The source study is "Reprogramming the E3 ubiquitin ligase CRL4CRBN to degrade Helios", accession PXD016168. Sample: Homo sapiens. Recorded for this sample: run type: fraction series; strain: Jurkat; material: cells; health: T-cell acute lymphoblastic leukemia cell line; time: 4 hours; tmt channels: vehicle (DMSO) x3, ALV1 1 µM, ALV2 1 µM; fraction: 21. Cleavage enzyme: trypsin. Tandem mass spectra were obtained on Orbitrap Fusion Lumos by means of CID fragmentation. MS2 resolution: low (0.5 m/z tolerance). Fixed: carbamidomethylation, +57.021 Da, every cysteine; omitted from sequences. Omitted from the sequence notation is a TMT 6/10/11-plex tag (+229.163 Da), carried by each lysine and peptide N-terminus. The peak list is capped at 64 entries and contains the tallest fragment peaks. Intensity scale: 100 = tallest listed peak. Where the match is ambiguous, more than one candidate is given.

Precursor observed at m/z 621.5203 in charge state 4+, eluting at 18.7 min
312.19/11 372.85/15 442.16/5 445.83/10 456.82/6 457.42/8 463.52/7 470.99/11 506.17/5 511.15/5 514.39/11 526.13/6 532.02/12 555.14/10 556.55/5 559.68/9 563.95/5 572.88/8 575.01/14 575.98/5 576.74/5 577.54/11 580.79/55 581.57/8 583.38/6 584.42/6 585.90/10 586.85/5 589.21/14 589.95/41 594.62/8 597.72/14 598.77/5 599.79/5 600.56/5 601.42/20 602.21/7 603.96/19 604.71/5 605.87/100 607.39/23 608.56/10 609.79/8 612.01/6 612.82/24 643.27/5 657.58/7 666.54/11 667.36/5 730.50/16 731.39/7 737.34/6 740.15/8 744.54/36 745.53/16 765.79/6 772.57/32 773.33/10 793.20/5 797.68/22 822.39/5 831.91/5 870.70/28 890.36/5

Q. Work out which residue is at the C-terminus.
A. The residue is arginine (R).

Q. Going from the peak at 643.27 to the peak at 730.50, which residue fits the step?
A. Delta = 87.23; match: serine (S) (residue mass 87.03).

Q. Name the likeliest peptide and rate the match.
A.
- TLYHPVSGSCM[+15.9949]DCSESDHR (prob. 99%)

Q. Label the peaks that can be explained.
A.
312.19 y2
372.85 b4^2
445.83 y7^2
470.99 b6^2
514.39 y4
580.79 y15^3
607.39 b3
608.56 b3 iso1
643.27 y5
666.54 b10^2
730.50 y6
731.39 y6 iso1
740.15 b11^2
744.54 b4
745.53 b4 iso1
772.57 y13^2
797.68 b12^2
870.70 y15^2
890.36 y7

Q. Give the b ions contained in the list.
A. b3, b4, b6, b10, b11 and b12.

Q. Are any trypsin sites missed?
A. There are none.